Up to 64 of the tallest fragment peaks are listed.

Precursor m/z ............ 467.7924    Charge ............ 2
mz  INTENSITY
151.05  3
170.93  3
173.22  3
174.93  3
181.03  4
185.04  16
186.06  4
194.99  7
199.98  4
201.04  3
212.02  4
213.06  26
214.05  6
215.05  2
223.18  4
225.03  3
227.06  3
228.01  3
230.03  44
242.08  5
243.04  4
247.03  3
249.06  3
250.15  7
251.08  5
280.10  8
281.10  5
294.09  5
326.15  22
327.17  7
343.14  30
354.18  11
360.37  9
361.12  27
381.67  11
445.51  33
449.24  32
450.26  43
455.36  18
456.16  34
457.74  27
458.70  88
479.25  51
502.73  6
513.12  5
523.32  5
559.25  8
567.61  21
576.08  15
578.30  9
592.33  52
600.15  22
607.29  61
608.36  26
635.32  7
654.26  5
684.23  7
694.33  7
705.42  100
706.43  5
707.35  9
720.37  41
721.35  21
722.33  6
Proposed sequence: TQLLGQLR[+6.0201] (0.99)
Precursor error: -0.0 ppm
Share of listed intensity explained: 44%
Bonds covered: 5 of 7
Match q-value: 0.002
Source protein: 3'-5' RNA helicase YTHDC2 (YTHDC2, Q9H6S0)
Observed mass: 933.570 Da
Order taken from the database: T1-Q2, G5-Q6
Assignments: {"y6": 705.42, "prec-H2O^2": 458.70, "y5": 592.33, "y4": 479.25, "b2": 230.03, "b4": 456.16, "b3": 343.14, "b2-NH3": 213.06, "b3-NH3": 326.15, "y2": 294.09, "y6 13C": 706.43, "y1": 181.03, "b2-H2O": 212.02}

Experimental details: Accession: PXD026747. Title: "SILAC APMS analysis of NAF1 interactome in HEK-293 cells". The origin of the sample is Homo sapiens. Sample details: strain: Flp-In T-REx 293; material: cells; time: 3 h induction. The protease used was trypsin. Tandem mass spectra were obtained on LTQ Orbitrap Elite. Expect fragment mass errors of up to 0.5 m/z.